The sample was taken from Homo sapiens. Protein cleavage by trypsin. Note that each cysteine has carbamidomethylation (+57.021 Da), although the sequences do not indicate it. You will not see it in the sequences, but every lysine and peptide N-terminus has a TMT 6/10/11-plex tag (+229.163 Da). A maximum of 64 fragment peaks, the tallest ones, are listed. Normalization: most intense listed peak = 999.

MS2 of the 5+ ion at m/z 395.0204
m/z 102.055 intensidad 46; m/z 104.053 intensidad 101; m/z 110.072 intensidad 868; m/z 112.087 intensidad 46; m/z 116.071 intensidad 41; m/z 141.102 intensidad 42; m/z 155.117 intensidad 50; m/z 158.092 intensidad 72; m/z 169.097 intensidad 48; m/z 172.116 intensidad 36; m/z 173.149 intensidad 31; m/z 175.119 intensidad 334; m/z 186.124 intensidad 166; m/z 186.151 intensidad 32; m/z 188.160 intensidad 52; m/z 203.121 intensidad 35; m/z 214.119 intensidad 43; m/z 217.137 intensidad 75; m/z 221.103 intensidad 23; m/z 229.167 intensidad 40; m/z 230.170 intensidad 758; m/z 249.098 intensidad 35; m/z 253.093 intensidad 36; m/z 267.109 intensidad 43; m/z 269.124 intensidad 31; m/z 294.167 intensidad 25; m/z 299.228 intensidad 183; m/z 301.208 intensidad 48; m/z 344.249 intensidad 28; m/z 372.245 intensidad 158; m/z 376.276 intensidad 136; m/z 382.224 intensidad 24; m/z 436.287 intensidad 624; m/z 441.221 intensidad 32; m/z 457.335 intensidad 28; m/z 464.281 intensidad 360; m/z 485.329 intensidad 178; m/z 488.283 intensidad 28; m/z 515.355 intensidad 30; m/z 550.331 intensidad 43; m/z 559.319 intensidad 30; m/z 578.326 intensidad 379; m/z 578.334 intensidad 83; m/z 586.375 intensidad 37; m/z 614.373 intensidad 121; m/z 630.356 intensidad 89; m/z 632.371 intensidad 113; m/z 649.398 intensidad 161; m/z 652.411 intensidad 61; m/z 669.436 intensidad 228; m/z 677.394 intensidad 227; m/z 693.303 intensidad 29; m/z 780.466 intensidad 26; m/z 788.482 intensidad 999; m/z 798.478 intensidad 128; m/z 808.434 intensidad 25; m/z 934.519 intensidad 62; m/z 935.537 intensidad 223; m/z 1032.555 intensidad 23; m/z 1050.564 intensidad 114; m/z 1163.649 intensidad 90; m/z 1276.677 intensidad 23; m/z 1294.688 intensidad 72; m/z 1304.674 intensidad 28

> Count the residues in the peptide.
Residues: 12.

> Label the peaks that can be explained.
m/z 376.276: y(1)
m/z 669.436: y(3)
m/z 798.478: y(4)
m/z 935.537: y(5)
m/z 1050.564: y(6)
m/z 1163.649: y(7)
m/z 1294.688: y(8)
m/z 464.281: b(2)
m/z 578.326: b(3)
m/z 677.394: b(4)
m/z 808.434: b(5)
m/z 515.355: y(2)-NH3
m/z 652.411: y(3)-NH3
m/z 780.466: y(4)-H2O
m/z 1032.555: y(6)-H2O
m/z 1276.677: y(8)-H2O
m/z 299.228: a(1)
m/z 436.287: a(2)
m/z 550.331: a(3)
m/z 649.398: a(4)
m/z 186.124: int NV-CO
m/z 214.119: int NV
m/z 249.098: int HE-H2O
m/z 253.093: int DH
m/z 267.109: int HE
m/z 294.167: int HR
m/z 102.055: Imm-E
m/z 104.053: Imm-M
m/z 110.072: Imm-H
m/z 112.087: Imm-R-NH3
m/z 230.170: intact tag

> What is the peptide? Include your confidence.
PHNVMIDHEHRK
ID confidence: very high, 99%
Not ruled out: -

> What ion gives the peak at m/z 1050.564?
The peak at m/z 1050.564 is assigned to y(6), which represents the last 6 residues (DHEHRK), charge 1+.

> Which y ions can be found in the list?
y1, y3, y4, y5, y6, y7 and y8.

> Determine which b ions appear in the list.
b2, b3, b4 and b5.

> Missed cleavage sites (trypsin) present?
1; cleavage was missed after R11.